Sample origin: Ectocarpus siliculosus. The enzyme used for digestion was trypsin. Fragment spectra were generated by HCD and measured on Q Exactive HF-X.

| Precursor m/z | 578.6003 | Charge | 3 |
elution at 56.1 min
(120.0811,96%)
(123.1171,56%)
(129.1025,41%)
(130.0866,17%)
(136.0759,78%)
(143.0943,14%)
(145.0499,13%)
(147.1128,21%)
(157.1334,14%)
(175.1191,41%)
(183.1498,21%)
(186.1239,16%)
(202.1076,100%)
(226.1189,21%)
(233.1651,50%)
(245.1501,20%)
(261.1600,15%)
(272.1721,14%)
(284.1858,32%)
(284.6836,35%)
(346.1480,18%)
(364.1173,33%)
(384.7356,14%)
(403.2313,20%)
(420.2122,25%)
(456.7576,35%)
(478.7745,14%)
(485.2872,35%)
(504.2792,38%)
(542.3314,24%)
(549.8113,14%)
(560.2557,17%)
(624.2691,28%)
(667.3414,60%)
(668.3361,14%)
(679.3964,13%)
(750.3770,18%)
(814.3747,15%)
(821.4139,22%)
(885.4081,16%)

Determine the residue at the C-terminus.
That is arginine (R).

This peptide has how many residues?
Peptide length = 14 residues.

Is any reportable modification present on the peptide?
Yes. Modification(s): oxidation on M4 and oxidation on M9.

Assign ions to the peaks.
[(175.1191, "y1"), (403.2313, "y3"), (504.2792, "y4"), (667.3414, "y5"), (814.3747, "y6"), (885.4081, "y7"), (261.1600, "b2"), (624.2691, "b5"), (750.3770, "y6-CH4SO"), (821.4139, "y7-CH4SO"), (233.1651, "a2"), (364.1173, "internal TM[+15.9949]D"), (120.0811, "imm(F)"), (136.0759, "imm(Y)")]

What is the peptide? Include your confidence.
- FITM[+15.9949]DPQAM[+15.9949]YTIDR (prob. 99%)

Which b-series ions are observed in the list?
b2 and b5.

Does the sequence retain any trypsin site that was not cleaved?
No missed sites.